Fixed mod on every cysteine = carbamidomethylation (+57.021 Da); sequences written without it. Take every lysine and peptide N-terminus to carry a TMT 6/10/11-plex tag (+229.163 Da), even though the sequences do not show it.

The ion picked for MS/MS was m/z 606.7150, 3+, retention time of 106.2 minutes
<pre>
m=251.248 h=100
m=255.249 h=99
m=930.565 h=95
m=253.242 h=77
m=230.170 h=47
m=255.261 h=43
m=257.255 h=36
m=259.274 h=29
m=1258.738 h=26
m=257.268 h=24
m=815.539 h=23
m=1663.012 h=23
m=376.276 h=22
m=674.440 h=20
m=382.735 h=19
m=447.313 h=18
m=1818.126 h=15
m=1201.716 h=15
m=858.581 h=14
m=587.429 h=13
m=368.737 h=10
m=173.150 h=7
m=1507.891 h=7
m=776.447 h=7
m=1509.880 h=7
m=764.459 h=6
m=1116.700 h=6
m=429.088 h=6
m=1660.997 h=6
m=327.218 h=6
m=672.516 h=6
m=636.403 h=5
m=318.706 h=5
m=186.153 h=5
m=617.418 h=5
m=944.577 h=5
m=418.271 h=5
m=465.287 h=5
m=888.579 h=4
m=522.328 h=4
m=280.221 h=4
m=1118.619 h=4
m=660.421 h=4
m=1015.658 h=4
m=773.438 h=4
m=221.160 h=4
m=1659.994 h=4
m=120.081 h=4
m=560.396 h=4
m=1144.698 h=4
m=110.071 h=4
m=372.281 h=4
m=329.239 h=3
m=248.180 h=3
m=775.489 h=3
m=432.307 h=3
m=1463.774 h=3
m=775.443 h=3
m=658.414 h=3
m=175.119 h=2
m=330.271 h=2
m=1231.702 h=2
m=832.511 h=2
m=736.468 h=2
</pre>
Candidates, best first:
* KIDDLTGGLAK, 99%
Modified residues: only the fixed ones
Theoretical neutral mass: 1817.1231 Da
Error: +0.0 ppm
Backbone bonds with an ion: 10 of 10
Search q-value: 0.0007
Source protein: Hemoglobin subunit alpha-A (A0A3Q2D3G2)
Neutral mass: 1817.123 Da
Marked peaks: 930.565 (b4+), 230.170 (whole tag), 1258.738 (b8+), 815.539 (b3+), 376.276 (y1+), 674.440 (y5+), 447.313 (y2+), 1818.126 (prec+), 1201.716 (b7+), 587.429 (b1+), 1116.700 (a6+), 672.516 (a2+), 617.418 (y4+), 888.579 (y7+), 522.328 (b5++), 1118.619 (y9+), 560.396 (y3+), 1144.698 (b6+), 775.489 (y6+), 1231.702 (y10+)

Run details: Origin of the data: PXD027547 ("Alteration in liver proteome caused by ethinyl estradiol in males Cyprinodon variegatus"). organism=Cyprinodon variegatus. Sample details: run type: fraction series; material: liver; sex: male; TMT mix: 5 ethinyl estradiol 100 ng/L pools and 5 solvent control (DMSO) pools; time: 7 days exposure. The proteins had been digested by trypsin. The experiment used LTQ Orbitrap Elite as its mass spectrometer.